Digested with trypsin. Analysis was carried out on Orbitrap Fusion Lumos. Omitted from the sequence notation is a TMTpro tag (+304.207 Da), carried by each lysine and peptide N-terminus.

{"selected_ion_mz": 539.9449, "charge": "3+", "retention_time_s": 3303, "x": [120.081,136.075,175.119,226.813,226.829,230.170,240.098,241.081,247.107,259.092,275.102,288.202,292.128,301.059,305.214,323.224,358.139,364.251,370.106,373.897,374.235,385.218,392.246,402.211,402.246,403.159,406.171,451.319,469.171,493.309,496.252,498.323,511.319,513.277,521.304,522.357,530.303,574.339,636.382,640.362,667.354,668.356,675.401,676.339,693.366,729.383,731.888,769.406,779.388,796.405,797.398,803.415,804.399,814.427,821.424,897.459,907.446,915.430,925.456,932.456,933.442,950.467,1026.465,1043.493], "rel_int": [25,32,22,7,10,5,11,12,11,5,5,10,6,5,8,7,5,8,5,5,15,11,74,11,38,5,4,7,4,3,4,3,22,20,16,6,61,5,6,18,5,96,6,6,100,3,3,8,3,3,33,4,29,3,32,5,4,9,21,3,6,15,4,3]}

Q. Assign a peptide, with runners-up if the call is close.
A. SFEEQYQNLR
Chance of being right: 99%

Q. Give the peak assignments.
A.
Imm-F 120.081
Imm-Y 136.075
y1 175.119
internal EE-H2O 241.081
internal EE 259.092
y2 288.202
internal QY 292.128
whole tag 305.214
a1 364.251
y3-NH3 385.218
b1 392.246
y3 402.246
internal YQN 406.171
a2 511.319
y4-NH3 513.277
b2-H2O 521.304
y4 530.303
a3 640.362
b3 668.356
y5-NH3 676.339
y5 693.366
a4 769.406
b4-H2O 779.388
b4 797.398
y6-NH3 804.399
y6 821.424
a5 897.459
b5-H2O 907.446
b5 925.456
y7-H2O 932.456
y7-NH3 933.442
y7 950.467